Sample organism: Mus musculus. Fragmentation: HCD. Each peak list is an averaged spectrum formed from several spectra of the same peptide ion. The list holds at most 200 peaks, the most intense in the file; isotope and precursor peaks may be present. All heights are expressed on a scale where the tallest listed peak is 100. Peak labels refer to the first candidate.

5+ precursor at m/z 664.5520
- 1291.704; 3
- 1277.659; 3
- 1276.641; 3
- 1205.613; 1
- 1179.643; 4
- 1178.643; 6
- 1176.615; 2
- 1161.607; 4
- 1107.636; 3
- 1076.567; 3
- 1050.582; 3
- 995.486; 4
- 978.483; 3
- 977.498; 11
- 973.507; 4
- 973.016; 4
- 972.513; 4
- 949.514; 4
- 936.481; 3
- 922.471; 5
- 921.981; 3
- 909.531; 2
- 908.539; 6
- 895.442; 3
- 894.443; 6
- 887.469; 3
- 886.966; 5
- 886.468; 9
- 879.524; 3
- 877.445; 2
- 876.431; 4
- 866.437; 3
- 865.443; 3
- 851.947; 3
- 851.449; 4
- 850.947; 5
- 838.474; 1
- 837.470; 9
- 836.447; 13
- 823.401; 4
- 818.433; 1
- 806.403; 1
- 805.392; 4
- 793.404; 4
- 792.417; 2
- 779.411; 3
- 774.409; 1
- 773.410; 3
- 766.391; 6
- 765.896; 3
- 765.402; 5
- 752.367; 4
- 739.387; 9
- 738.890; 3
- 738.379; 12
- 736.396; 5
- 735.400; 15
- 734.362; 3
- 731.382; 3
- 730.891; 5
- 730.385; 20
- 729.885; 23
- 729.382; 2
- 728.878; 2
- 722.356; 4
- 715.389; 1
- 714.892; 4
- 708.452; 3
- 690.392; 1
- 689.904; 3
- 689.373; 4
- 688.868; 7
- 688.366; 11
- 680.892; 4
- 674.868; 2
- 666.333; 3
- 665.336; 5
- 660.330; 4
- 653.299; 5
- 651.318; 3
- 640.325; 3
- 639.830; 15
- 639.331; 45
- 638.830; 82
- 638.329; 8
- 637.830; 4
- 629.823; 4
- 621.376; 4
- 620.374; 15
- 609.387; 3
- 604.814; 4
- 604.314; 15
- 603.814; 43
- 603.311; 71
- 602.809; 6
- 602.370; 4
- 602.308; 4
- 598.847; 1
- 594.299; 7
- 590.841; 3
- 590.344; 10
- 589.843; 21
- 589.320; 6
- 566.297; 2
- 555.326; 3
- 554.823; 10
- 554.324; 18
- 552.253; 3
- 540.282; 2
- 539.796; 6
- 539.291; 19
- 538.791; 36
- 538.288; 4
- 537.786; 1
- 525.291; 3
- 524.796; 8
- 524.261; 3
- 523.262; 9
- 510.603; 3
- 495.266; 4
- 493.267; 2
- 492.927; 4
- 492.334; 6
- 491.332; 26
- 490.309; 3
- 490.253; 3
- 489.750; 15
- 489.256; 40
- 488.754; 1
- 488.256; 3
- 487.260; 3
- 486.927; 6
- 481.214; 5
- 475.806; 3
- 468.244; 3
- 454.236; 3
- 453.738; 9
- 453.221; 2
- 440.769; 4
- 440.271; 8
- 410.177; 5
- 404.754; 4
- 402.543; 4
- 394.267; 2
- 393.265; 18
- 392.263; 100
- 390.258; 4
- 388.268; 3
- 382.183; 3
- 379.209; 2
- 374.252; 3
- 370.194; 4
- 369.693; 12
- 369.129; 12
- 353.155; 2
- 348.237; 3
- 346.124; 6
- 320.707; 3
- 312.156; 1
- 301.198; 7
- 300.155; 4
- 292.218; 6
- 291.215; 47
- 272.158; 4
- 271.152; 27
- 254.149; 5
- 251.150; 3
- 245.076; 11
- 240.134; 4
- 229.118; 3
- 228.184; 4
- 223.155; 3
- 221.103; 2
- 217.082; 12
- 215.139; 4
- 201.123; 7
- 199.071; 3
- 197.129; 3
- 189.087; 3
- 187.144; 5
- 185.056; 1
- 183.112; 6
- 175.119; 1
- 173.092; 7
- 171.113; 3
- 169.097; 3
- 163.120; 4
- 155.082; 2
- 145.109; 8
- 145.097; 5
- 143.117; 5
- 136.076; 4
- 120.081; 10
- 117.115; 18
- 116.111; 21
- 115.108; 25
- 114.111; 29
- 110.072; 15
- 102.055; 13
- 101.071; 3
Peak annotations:
ion	m/z
y1	291.215
y2	392.263
y3	491.332
y4	620.374
y5	735.400
y6	836.447
y8	1050.582
y9	1178.643
y11²⁺	714.892
y14²⁺	850.947
y15²⁺	886.468
y16²⁺	921.981
y17²⁺	972.513
b2	369.129
b4	738.379
b4²⁺	369.693
b6²⁺	453.738
b7	977.498
b7²⁺	489.256
b8	1076.567
b8²⁺	538.791
b9	1205.613
b9²⁺	603.311
b10²⁺	638.830
b11²⁺	688.366
b12²⁺	738.890
y2-H2O	374.252
y4-H2O	602.370
y9-NH3	1161.607
b2-H3PO4	271.152
b4-H3PO4²⁺	320.707
b6-H3PO4²⁺	404.754
b7-H3PO4	879.524
b7-H3PO4²⁺	440.271
b9-H3PO4	1107.636
b9-H3PO4²⁺	554.324
b10-H2O²⁺	629.823
b12-H3PO4²⁺	689.904
b12-H2O²⁺	729.885
b13-H2O²⁺	765.402
a7	949.514
int AV-CO	143.117
int TA-CO	145.097
int TA-H2O	155.082
int PA	169.097
int AV	171.113
int TA	173.092
int VT-H2O	183.112
int TL-CO	187.144
int TD-CO	189.087
int TL-H2O	197.129
int TD-H2O	199.071
int VT	201.123
int TL	215.139
int TD	217.082
int HI-CO	223.155
int VE	229.118
int PAA	240.134
int DE	245.076
int HI	251.150
int AVT-H2O	254.149
int AVT	272.158
int AVE	300.155
int TDE	346.124
int SQH	353.155
int QHI	379.209
int GSQH	410.177
int PAAVE	468.244
int PAAVEA	539.291
int PK(+144.10)PAA	609.387
int PK(+144.10)PAAV	708.452
Q immonium	101.071
E immonium	102.055
H immonium	110.072
whole tag	145.109
reporter ion	114.111
reporter ion	115.108
reporter ion	116.111
reporter ion	117.115
y1+i	292.218
b4²⁺+i	370.194
y2+i	393.265
y2+2i	394.267
b7-H3PO4²⁺+i	440.769
b6²⁺+i	454.236
b7²⁺+i	489.750
b7²⁺+2i	490.253
y3+i	492.334
b9-H3PO4²⁺+i	554.823
b9-H3PO4²⁺+2i	555.326
b9²⁺+i	603.814
b9²⁺+2i	604.314
b9²⁺+3i	604.814
y4+i	621.376
b10²⁺+i	639.331
b10²⁺+2i	639.830
b10²⁺+3i	640.325
b11²⁺+i	688.868
b11²⁺+2i	689.373
y11²⁺+i	715.389
b12-H2O²⁺+i	730.385
b12-H2O²⁺+2i	730.891
b12-H2O²⁺+3i	731.382
y5+i	736.396
b4+i	739.387
b13-H2O²⁺+i	765.896
b13-H2O²⁺+2i	766.391
y14²⁺+i	851.449
y14²⁺+2i	851.947
y15²⁺+i	886.966
y15²⁺+2i	887.469
y16²⁺+i	922.471
y17²⁺+i	973.016
y17²⁺+2i	973.507
y9+i	1179.643
First choice: (+144.10)-GS(+79.97)PK(+144.10)PAAVEAVTAAGSQHIQTLTDEVTK(+144.10), very high, 99%
Modifications: an iTRAQ 4-plex tag on the N-terminus, phosphorylation on S2, an iTRAQ 4-plex tag on K4 and an iTRAQ 4-plex tag on K28
Calculated monoisotopic mass: 3317.7234 Da
Backbone bonds with an ion: 20 of 27
Taxon: Mus musculus
Order not shown by the fragments: G1-S2, P3-K4, P5-A6, G15-Q17, H18-I19, T21-L22